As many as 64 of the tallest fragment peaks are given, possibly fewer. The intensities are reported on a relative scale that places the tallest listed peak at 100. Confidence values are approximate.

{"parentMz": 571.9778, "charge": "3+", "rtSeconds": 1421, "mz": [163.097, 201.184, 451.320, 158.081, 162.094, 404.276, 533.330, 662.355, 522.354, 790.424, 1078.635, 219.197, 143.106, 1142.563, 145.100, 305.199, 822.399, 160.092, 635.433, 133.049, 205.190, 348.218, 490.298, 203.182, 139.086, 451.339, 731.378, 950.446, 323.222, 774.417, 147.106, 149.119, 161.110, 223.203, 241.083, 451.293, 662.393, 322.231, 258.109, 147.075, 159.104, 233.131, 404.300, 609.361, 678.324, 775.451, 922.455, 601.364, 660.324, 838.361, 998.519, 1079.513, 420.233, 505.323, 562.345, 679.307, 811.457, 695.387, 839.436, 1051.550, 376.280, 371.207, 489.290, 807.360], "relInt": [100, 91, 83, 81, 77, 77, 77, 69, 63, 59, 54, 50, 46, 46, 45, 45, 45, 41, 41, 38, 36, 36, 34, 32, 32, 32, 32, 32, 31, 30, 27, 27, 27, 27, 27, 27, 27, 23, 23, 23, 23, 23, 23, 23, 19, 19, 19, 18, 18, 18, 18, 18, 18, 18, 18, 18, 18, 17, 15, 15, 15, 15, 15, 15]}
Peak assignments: 376.280 is a1, 404.276 is b1, 451.320 is y1, 505.323 is a2, 522.354 is y2, 533.330 is b2, 635.433 is y3, 662.355 is b3, 822.399 is b4, 922.455 is a5, 950.446 is b5, 1079.513 is b6
Sequence: (+304.21)-VEEC(+57.02)QELAK(+304.21)
Probability: 99%
Other contenders: nothing close
Mods: an iTRAQ 8-plex tag on the N-terminus, carbamidomethylation on C4 and an iTRAQ 8-plex tag on K9; Chemical formula: C59[13C]14H124N18[15N]2O24S; Precursor mass error: -6.6 ppm; Explained intensity: 25%; Protein match: Plectin (PYGM, A0ABI7VTX6); Location: 1651-1659; Taxon: Felis catus; Order taken from the database: none

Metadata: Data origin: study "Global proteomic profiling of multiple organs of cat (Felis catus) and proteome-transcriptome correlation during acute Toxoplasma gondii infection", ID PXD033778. Species sampled: Felis catus. Conditions of this sample: time: 7 days post-infection. Digestion of the proteins employed trypsin. Instrument: TripleTOF 5600.